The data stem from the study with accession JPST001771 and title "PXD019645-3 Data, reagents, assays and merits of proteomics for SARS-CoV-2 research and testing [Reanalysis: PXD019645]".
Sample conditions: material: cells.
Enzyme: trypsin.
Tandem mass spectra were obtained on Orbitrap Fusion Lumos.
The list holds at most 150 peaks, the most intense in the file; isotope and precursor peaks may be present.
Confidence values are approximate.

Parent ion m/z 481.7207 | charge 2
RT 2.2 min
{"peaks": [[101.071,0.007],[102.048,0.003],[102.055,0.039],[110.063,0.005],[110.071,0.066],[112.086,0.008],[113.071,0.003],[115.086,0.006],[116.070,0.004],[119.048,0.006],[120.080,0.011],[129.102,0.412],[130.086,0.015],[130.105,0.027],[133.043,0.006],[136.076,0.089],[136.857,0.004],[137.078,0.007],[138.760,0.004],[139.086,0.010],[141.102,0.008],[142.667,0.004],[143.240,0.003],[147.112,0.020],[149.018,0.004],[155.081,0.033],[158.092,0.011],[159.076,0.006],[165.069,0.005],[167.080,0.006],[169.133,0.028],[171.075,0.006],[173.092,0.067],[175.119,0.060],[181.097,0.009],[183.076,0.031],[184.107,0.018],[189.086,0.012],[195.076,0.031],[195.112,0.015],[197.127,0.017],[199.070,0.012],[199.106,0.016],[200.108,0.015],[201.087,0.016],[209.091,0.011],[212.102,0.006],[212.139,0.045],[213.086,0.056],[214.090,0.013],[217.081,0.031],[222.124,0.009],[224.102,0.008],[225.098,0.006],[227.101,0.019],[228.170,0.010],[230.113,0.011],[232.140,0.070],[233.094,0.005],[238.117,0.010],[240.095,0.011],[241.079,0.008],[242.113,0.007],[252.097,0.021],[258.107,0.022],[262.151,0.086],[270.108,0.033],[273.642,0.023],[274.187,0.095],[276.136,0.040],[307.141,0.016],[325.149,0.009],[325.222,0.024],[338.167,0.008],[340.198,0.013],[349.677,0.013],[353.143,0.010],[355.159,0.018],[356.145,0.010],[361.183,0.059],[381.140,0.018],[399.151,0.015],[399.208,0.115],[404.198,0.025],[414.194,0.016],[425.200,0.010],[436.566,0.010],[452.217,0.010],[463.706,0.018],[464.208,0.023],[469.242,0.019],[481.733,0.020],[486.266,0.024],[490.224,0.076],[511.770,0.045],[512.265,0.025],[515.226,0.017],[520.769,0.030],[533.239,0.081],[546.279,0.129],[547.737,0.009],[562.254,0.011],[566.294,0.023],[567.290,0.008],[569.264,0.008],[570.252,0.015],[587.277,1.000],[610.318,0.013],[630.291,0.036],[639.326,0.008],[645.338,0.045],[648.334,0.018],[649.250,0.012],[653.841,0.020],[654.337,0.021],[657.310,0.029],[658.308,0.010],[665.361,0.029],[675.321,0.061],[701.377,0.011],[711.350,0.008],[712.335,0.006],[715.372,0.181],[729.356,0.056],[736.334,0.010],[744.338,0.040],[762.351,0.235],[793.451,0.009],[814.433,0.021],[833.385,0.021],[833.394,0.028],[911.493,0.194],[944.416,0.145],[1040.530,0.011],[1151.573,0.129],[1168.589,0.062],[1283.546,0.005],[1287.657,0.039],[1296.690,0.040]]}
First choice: EASEFHSR [confident, 99%]
Modified residues: none; Error: +1.5 ppm; Bond coverage: 7 of 7; Order taken from the database: none
Peak assignments:
175.12	y1
262.15	y2
399.21	y3
546.28	y4
273.64	y4^2+
675.32	y5
338.17	y5^2+
762.35	y6
833.39	y7
201.09	b2
158.09	y1-NH3
657.31	y5-H2O
744.34	y6-H2O
183.08	b2-H2O
270.11	b3-H2O
399.15	b4-H2O
102.06	a1
173.09	a2
110.07	H immonium
112.09	R-NH3 immonium
120.08	F immonium
658.31	y5-H2O isotope